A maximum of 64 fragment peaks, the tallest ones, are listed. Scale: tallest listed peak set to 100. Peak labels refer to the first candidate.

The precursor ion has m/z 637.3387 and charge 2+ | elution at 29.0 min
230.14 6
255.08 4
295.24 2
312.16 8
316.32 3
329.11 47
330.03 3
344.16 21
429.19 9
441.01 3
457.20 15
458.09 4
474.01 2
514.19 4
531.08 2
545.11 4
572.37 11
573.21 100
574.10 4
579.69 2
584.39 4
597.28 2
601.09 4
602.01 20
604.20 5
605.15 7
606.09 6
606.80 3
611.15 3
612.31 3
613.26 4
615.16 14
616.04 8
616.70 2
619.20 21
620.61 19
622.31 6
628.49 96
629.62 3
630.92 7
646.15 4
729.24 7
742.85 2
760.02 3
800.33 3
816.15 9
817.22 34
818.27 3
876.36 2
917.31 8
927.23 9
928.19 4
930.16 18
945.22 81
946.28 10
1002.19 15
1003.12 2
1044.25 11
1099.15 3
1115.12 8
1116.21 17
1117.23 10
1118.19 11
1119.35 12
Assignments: y3 at 329.11 | y5 at 545.11 | y6 at 646.15 | y8 at 817.22 | y9 at 930.16 | b1 at 344.16 | b2 at 457.20 | b3 at 514.19 | b5 at 729.24 | b6 at 816.15 | b7 at 945.22 | b8 at 1002.19 | y2-NH3 at 255.08 | y3-NH3 at 312.16 | y4-NH3 at 441.01 | y8-NH3 at 800.33 | b4-NH3 at 611.15 | b7-H2O at 927.23 | a2 at 429.19 | a7 at 917.31 | parent-H2O(2+) at 628.49 | y8 isotope at 818.27 | b7 isotope at 946.28 | b8 isotope at 1003.12
Candidate peptides:
1) [TMT6plex]-NIGNTSEGPR, probability 99%
Modifications: a TMT 6/10/11-plex tag on the N-terminus
Formula: C49[13C]4H89N16[15N]O19
Bond coverage: 8 of 9
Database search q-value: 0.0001
Protein's organism: Mus musculus
Precursor neutral mass: 1272.663 Da

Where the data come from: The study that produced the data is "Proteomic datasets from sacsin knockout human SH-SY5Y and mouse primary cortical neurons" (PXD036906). The sample analysed here came from Mus musculus. Peptides were produced with trypsin as the protease. Method used for fragmentation: CID. Low-resolution MS/MS; allow 0.5 m/z on fragment masses.